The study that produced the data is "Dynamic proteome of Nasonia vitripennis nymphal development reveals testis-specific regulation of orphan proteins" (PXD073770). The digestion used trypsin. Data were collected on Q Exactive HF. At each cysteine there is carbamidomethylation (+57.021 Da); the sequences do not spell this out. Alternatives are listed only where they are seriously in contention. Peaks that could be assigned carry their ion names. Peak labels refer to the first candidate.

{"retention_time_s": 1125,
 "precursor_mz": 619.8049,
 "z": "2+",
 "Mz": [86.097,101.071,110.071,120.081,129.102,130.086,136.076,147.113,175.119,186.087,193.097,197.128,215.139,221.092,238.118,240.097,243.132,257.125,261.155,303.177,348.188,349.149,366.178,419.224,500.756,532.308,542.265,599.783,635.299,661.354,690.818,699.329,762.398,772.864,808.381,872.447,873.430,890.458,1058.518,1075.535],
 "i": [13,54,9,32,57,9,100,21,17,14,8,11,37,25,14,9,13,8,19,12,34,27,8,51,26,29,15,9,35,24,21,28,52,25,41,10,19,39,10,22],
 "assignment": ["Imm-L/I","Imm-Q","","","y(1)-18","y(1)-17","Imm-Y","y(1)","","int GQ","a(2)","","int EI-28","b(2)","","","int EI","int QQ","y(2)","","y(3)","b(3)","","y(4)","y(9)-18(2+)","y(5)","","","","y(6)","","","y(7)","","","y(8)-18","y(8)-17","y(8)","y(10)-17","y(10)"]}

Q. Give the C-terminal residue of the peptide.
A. The residue is lysine (K).

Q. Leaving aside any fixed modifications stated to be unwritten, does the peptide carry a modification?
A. None.

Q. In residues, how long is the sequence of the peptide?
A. Peptide length = 11 residues.

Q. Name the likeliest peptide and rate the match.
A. YGQQTEIASNK
Conf.: firm

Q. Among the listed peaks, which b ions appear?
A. b2 and b3.